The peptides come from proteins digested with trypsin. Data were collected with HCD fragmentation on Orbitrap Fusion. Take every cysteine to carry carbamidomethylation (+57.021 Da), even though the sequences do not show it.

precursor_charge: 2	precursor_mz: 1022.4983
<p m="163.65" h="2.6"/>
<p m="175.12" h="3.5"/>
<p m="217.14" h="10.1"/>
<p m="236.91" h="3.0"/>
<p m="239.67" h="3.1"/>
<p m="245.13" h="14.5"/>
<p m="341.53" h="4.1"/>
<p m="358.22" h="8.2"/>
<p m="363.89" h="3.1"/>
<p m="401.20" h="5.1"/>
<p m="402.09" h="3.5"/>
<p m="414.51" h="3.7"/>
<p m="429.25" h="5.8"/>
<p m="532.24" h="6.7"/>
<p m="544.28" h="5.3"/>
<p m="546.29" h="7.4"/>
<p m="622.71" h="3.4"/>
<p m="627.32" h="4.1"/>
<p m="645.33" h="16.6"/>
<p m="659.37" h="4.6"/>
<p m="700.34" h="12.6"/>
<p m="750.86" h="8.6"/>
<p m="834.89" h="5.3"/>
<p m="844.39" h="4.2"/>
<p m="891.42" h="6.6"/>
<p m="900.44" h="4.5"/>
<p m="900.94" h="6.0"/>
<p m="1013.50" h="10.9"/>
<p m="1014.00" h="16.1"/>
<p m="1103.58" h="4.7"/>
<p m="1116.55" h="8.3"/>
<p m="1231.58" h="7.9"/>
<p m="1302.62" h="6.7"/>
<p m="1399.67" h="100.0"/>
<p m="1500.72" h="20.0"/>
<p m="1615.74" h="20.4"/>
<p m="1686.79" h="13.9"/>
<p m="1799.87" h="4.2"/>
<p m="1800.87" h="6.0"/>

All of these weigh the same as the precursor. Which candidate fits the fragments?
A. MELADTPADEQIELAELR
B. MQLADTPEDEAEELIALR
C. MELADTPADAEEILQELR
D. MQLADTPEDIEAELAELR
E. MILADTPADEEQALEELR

E (MILADTPADEEQALEELR). Matched b and y fragment ions: 1 for A, 1 for B, 1 for C, 1 for D and 19 for E.

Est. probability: 99%
Fragment matches: 175.12 y1; 217.14 a2; 245.13 b2; 358.22 b3; 401.20 LADT internal; 429.25 b4; 544.28 b5; 546.29 y4; 627.32 b6-H2O; 645.33 b6; 659.37 y5; 700.34 y12++; 750.86 y13++; 834.89 y15-H2O++; 891.42 y16-H2O++; 900.44 y16++; 900.94 y16++ M+1; 1013.50 prec-H2O++; 1014.00 prec-H2O++ M+1; 1116.55 y9; 1231.58 y10; 1302.62 y11; 1399.67 y12; 1500.72 y13; 1615.74 y14; 1686.79 y15; 1799.87 y16; 1800.87 y16 M+1